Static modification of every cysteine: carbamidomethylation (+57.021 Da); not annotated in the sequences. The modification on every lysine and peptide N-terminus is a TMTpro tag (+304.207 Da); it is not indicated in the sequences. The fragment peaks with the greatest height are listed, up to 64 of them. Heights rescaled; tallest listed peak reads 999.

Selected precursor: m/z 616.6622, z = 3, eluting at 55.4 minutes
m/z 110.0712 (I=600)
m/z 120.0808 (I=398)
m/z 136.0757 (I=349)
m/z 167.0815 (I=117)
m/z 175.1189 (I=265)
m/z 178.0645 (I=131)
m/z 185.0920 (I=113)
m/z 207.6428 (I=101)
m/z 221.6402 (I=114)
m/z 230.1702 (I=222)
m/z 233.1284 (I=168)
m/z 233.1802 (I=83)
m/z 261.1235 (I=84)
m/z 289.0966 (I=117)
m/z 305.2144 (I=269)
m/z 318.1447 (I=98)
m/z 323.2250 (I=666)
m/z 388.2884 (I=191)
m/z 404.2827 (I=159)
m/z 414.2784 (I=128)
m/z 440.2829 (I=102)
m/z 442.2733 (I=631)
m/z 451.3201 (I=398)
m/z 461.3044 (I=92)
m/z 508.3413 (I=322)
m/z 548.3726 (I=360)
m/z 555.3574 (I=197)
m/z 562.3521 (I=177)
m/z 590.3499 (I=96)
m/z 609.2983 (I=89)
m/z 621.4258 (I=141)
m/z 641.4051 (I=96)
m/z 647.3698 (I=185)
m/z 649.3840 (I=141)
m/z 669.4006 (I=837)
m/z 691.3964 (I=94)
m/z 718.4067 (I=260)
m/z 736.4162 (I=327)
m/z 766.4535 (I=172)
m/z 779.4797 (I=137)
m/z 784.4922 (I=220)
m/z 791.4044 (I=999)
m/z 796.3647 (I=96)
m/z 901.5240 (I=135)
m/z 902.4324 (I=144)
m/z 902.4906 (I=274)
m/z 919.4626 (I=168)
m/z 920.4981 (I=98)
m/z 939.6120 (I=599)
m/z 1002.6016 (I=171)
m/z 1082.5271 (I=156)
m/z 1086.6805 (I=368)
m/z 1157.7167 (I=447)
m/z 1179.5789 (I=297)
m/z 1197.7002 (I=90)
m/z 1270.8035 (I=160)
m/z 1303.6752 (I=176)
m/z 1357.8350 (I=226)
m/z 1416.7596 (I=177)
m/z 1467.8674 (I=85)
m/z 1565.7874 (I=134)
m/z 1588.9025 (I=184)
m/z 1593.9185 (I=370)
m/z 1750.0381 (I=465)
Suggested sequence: HINPYQPNEYLR 99%
Modified residues: only the fixed ones | Chemical formula: C78[13C]7H127N21[15N]2O23 | Share of listed intensity explained: 35% | Cleavages seen: 7 of 11 | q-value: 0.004 | Protein match: Copine-7 (Cpne7, H1UBN0) | Residues: 327-338 | Observed mass: 1846.965 Da | Peptide ends: one end was not made by the enzyme | Residues whose order the peaks leave open: P7-L11
Matched peaks: {"immonium H": 110.0712, "immonium Y": 136.0757, "y1": 175.1189, "b1++": 221.6402, "cleaved tag": 305.2144, "a1": 414.2784, "b1": 442.2733, "b2": 555.3574, "a3": 641.4051, "b3": 669.4006, "b4": 766.4535, "y6": 791.4044, "y7-NH3": 902.4324, "y7": 919.4626, "y8": 1082.5271, "y9": 1179.5789}

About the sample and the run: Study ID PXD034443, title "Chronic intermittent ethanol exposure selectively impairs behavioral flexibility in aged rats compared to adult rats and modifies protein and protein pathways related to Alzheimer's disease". Sample source (organism): Rattus norvegicus. The sample: material: hippocampus; time: young adult (8 weeks old at start); tmt mix: ethanol gavage and water gavage rats; fraction: 1. The peptides result from digestion with trypsin. Spectra from Q Exactive HF.